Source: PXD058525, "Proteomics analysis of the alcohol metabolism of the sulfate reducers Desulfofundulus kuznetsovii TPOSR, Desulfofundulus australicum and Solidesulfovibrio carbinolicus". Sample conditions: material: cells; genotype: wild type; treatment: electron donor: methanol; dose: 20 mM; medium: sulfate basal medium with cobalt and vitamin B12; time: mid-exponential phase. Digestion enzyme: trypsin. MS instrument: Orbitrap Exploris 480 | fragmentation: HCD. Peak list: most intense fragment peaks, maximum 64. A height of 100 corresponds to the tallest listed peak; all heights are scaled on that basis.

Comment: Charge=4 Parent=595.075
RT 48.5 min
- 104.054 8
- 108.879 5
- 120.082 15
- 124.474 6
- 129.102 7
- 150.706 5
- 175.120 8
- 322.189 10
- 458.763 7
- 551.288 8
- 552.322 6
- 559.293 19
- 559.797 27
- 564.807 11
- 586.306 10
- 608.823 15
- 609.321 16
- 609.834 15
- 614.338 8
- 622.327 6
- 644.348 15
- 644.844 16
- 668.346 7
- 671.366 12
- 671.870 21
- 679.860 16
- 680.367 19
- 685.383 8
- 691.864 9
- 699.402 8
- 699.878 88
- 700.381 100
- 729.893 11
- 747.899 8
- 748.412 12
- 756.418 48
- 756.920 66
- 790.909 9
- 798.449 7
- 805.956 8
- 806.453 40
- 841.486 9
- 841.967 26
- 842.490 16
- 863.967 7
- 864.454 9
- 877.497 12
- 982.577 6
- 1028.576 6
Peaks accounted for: 175.12 y1; 322.19 y2; 622.33 y5; 668.35 y11++; 609.32 y15+++; 552.32 b6; 798.45 b8; 104.05 M immonium; 120.08 F immonium
Interpretation: LGVANPVFMLDEIDKIGKDFR
Match probability: 90%
Modified residues: none
Chemical formula: C108H173N27O31S
Calculated mass: 2376.2512 Da
Explained intensity: 10%
Backbone bonds with an ion: 6 of 20
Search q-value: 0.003
Order taken from the database: L1-P6, V7-F8, M9-L10, D11-I16, G17-D19